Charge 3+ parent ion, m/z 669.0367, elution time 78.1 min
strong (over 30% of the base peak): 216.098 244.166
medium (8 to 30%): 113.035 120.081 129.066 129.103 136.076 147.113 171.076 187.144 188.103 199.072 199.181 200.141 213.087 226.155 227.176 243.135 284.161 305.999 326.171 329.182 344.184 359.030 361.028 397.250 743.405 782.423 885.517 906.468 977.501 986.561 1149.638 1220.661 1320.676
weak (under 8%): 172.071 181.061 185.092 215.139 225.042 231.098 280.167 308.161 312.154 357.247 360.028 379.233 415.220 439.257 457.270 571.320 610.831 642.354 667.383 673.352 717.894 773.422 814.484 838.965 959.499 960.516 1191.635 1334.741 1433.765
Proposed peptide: TNLIETIAYTANTNKIPK
Match probability: 99%
Elemental formula: C89H149N23O29; Share of listed intensity explained: 69%; Bonds covered: 13 of 17; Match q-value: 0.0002; Organism: Clostridioides difficile; Measured neutral mass: 2004.088 Da; Residues whose order the peaks leave open: T1-N2, N12-K15
Peak annotations:
- b2, 216.098
- y2, 244.166
- b3, 329.182
- immonium Y, 136.076
- y1-H2O, 129.103
- internal IET-H2O, 326.171
- y11, 1220.661
- y10, 1149.638
- y9, 986.561
- internal TI-CO, 187.144
- y1, 147.113
- internal LI-CO, 199.181
- internal IET, 344.184
- y8, 885.517
- y2-H2O, 226.155
- a2, 188.103
- internal IE, 243.135
- internal ET-H2O, 213.087
- internal LI, 227.176
- b2-NH3, 199.072
- y14²⁺, 782.423
- internal TI, 215.139
- y15²⁺, 838.965
- y11²⁺, 610.831
- internal ETIA, 415.220
- internal ET, 231.098
- b11, 1191.635
- y14-H2O²⁺, 773.422
- y7, 814.484
- y13²⁺, 717.894
- y12²⁺, 667.383
- y3, 357.247
- b3-NH3, 312.154

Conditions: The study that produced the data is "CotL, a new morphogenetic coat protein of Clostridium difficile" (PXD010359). The sample is from Clostridioides difficile 630. Experimental condition: strain: 630; material: spores; extract: total spore proteins, urea 8 M. Digestion enzyme: trypsin. The measurements used Q Exactive HF as the mass spectrometer and HCD for fragmentation.